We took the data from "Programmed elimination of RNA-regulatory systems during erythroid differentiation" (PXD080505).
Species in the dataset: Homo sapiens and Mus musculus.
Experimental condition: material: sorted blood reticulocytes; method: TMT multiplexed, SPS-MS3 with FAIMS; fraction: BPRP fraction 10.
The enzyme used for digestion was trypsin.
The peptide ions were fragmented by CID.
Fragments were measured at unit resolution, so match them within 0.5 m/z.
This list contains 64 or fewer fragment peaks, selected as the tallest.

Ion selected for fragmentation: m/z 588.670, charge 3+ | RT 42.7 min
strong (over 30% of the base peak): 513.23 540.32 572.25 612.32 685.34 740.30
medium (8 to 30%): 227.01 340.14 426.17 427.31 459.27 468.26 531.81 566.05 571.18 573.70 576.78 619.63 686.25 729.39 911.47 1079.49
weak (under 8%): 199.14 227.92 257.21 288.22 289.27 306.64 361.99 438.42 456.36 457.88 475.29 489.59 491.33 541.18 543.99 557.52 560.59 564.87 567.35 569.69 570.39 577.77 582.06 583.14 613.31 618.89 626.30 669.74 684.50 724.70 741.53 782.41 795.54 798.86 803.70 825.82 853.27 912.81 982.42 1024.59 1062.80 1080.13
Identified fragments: b4 at 685.34, y9^2 at 540.32, y4 at 513.23, b3 at 572.25, y6 at 740.30, y5 at 612.32, b8^2 at 576.78, b6 at 911.47, b4 isotope at 686.25, y9 at 1079.49, y7^2 at 427.31, b2 at 459.27, y3 at 426.17, b11-H2O^2 at 729.39, b12^2 at 795.54, b6^2 at 456.36, b9^2 at 626.30, b7 at 1024.59, y5 isotope at 613.31, y5^2 at 306.64, b5 at 782.41, y8 at 982.42
Hits:
- [TMT6plex]-TQLLPELQVSHNR: high, 99%
Modifications: a TMT 6/10/11-plex tag on the N-terminus
Calculated monoisotopic mass: 1762.9893 Da
Matched intensity: 68%
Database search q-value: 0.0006
Source protein: Importin-11 (Ipo11, Q8K2V6)